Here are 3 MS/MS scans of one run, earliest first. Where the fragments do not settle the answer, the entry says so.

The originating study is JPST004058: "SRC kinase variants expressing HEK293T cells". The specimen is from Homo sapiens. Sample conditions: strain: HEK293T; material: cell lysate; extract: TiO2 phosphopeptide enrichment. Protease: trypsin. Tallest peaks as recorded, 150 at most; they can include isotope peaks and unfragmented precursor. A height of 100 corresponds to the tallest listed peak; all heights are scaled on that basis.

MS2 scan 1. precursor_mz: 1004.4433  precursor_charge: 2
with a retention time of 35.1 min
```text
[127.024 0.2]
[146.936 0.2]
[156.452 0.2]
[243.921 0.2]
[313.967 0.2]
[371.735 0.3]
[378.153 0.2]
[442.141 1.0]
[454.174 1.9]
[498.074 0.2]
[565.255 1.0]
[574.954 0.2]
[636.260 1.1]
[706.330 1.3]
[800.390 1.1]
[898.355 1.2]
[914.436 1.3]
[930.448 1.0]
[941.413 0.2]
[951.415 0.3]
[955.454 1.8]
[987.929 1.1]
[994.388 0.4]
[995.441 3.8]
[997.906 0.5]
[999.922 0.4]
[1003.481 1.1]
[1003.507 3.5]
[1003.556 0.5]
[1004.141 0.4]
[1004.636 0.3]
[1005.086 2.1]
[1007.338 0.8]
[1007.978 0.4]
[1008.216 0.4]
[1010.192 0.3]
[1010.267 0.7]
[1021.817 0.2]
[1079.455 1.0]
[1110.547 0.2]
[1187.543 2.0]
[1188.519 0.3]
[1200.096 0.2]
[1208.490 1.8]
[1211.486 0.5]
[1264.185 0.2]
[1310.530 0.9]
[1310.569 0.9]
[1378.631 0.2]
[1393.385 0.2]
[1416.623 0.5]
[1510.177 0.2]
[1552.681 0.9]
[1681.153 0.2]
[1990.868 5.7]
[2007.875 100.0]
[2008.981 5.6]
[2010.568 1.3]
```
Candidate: VIY[Phospho]HLDEEET[Phospho]PYLVK
ID confidence: 0.50
Next best: VIY[Phospho]HLDEEETPY[Phospho]LVK (prob. 0.40)
Too few site-determining ions to place the modification firmly.
Observed mass: 2006.872 Da
Annotation, assuming the first: [(706.330, "b5"), (800.390, "y6"), (898.355, "y13^2"), (955.454, "precursor-98^2"), (995.441, "precursor-18^2"), (1079.455, "b8"), (1187.543, "y9"), (1208.490, "b9"), (1552.681, "y12"), (2007.875, "precursor")]

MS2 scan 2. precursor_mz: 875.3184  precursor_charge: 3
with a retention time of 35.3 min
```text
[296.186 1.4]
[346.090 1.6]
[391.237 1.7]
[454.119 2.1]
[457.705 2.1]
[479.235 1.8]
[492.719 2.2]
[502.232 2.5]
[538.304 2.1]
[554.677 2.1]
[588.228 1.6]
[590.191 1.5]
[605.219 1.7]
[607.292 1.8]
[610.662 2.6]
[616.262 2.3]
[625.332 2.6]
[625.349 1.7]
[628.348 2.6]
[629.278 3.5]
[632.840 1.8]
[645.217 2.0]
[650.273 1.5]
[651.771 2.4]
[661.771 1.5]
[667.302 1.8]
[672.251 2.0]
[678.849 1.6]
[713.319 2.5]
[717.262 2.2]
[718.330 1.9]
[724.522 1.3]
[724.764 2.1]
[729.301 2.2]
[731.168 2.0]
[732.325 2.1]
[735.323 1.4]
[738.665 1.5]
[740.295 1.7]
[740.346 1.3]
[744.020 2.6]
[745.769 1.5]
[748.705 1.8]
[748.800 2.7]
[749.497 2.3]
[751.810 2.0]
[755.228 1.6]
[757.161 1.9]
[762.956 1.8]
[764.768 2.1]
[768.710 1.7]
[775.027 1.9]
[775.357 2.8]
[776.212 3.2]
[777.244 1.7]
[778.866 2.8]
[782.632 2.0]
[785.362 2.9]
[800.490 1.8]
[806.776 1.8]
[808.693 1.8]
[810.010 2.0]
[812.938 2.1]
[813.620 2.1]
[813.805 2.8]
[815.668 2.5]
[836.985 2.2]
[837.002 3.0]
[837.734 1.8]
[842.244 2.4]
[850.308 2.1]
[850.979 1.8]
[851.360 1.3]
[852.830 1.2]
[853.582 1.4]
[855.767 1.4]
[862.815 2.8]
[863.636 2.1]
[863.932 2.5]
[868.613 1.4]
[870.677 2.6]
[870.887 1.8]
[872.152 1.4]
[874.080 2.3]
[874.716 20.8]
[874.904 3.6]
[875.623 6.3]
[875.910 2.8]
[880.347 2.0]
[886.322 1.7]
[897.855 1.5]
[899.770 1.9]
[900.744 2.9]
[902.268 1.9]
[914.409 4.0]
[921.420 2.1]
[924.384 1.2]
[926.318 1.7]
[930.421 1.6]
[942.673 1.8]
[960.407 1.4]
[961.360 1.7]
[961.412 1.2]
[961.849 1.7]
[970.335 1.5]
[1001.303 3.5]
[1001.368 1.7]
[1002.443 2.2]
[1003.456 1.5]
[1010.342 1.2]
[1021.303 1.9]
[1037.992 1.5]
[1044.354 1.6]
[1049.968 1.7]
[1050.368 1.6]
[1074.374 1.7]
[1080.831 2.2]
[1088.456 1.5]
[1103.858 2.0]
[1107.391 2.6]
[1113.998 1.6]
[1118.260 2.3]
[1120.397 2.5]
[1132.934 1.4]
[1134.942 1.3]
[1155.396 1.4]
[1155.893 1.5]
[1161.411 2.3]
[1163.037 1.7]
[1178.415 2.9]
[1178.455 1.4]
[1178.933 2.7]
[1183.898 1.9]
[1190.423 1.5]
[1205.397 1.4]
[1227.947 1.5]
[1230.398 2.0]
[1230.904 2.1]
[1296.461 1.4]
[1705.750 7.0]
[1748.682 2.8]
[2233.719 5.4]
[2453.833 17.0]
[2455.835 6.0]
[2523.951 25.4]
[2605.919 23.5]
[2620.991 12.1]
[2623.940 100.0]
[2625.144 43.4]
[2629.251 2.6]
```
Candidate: AVSGY[Phospho]QSHDDSSDNS[Phospho]EC[Carbamidomethyl]SFPFK
ID confidence: 0.25
Next best: AVSGY[Phospho]QSHDDSS[Phospho]DNSEC[Carbamidomethyl]SFPFK (prob. 0.15); AVSGY[Phospho]QSHDDS[Phospho]SDNSEC[Carbamidomethyl]SFPFK (prob. 0.15); AVSGYQS[Phospho]HDDSSDNS[Phospho]EC[Carbamidomethyl]SFPFK (prob. 0.05); other (prob. 0.40)
Too few site-determining ions to place the modification firmly.
Observed mass: 2622.933 Da
Annotation, assuming the first: [(391.237, "y3"), (457.705, "y7^2"), (538.304, "y4"), (605.219, "b11-18^2"), (625.332, "y5"), (650.273, "y11-98^2"), (785.362, "y6"), (806.776, "b15-98^2"), (855.767, "b15^2"), (914.409, "y7"), (926.318, "y15^2"), (1155.396, "y18^2"), (1155.893, "y18^2 13C"), (1178.415, "y9-17"), (1183.898, "y19^2"), (1190.423, "b21-98^2"), (1227.947, "y21-98^2"), (1230.398, "b21-18^2"), (1230.904, "b21-18^2 13C"), (1296.461, "b12-18"), (2233.719, "b19"), (2453.833, "y20"), (2623.940, "precursor")]

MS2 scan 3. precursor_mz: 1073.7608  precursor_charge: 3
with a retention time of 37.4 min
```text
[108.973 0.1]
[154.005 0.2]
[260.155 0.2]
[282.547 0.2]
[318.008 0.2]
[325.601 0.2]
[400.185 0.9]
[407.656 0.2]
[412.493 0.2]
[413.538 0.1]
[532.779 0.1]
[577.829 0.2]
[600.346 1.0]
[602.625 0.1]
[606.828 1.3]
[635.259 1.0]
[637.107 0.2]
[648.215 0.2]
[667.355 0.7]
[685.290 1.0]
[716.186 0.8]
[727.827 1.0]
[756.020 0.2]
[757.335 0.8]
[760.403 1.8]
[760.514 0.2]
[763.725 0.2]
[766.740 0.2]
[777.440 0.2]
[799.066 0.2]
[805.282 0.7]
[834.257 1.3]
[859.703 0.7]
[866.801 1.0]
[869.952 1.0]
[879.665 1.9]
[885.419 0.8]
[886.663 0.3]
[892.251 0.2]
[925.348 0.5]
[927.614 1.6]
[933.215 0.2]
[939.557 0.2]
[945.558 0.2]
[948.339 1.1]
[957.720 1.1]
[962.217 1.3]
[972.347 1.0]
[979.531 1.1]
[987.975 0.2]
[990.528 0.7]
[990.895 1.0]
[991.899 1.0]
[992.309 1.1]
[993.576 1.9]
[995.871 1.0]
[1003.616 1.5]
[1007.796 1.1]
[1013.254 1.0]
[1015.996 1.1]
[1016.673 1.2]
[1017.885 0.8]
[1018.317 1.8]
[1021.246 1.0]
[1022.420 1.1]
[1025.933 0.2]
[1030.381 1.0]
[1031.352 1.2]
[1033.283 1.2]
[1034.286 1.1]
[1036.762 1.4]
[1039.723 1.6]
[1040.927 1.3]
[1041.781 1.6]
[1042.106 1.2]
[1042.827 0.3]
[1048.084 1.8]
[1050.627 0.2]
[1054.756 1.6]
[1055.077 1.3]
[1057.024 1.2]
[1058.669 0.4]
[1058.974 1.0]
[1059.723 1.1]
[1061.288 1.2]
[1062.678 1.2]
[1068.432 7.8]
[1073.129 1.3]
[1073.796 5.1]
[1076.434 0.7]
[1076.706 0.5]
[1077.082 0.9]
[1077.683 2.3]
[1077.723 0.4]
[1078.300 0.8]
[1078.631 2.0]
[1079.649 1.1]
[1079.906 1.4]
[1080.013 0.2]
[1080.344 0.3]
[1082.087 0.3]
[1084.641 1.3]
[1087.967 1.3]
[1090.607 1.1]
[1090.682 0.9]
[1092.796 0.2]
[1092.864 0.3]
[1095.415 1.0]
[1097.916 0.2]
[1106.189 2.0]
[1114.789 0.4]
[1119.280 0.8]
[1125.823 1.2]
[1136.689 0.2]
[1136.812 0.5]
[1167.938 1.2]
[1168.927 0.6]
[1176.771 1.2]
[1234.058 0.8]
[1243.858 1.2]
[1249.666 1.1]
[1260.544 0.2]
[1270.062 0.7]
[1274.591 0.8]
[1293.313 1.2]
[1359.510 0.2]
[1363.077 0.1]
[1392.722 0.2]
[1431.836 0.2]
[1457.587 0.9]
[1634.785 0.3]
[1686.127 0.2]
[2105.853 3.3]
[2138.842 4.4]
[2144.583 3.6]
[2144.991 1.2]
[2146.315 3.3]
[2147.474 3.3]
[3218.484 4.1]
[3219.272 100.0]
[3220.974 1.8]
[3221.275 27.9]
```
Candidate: QGVDDIEKFEDEGAGFEESSETGDY[Phospho]EEK
ID confidence: 0.25
Next best: QGVDDIEKFEDEGAGFEESS[Phospho]ETGDYEEK (prob. 0.15); QGVDDIEKFEDEGAGFEES[Phospho]SETGDYEEK (prob. 0.10); QGVDDIEKFEDEGAGFEESSET[Phospho]GDYEEK (prob. 0.10); other (prob. 0.40)
Too few site-determining ions to place the modification firmly.
Observed mass: 3218.261 Da
Annotation, assuming the first: [(400.185, "b4"), (648.215, "y4"), (757.335, "b7"), (885.419, "b8"), (972.347, "y17^2"), (1076.434, "b20-18^2"), (1167.938, "y20^2"), (3219.272, "precursor")]